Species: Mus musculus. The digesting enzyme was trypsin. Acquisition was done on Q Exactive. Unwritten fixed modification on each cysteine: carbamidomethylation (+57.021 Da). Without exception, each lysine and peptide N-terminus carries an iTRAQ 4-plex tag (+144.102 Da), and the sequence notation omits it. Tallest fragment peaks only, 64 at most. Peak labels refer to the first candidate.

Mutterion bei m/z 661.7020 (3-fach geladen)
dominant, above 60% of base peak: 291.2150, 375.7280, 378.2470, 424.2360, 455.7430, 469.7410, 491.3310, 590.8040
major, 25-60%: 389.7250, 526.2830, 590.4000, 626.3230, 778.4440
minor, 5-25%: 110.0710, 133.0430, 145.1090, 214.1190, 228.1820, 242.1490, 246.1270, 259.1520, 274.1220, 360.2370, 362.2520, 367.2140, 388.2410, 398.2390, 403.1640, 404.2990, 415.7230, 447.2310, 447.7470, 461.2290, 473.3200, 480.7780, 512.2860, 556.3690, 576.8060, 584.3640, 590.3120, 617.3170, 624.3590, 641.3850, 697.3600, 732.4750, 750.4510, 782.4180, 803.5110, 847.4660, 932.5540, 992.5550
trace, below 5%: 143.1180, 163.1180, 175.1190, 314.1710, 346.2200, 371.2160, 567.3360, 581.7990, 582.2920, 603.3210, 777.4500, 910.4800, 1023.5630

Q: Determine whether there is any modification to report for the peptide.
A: No, there is none to report.

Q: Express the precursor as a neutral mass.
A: First m/z − 1.00728, then × 3: 1982.084 Da.

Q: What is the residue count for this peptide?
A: 16 amino acid residues.

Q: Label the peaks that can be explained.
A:
  291.2150 y1
  378.2470 y2
  491.3310 y3
  590.4000 y4
  732.4750 y6
  803.5110 y7
  932.5540 y8
  388.2410 b2
  584.3640 b4
  641.3850 b5
  778.4440 b6
  389.7250 b6++
  469.7410 b7++
  526.2830 b8++
  590.8040 b9++
  626.3230 b10++
  697.3600 b12++
  360.2370 y2-H2O
  473.3200 y3-H2O
  371.2160 b2-NH3
  567.3360 b4-NH3
  624.3590 b5-NH3
  461.2290 b7-NH3++
  581.7990 b9-H2O++
  582.2920 b9-NH3++
  617.3170 b10-H2O++
  556.3690 a4
  750.4510 a6
  214.1190 int(AAA)
  242.1490 int(AAV)
  246.1270 int(CL-CO)
  274.1220 int(CL)
  314.1710 int(LEA)
  403.1640 int(CLE)
  110.0710 imm H
  133.0430 imm C(cam)
  145.1090 intact tag

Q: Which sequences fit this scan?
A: SRPVGHCLEAAAVLSK
Assignment confidence: 90%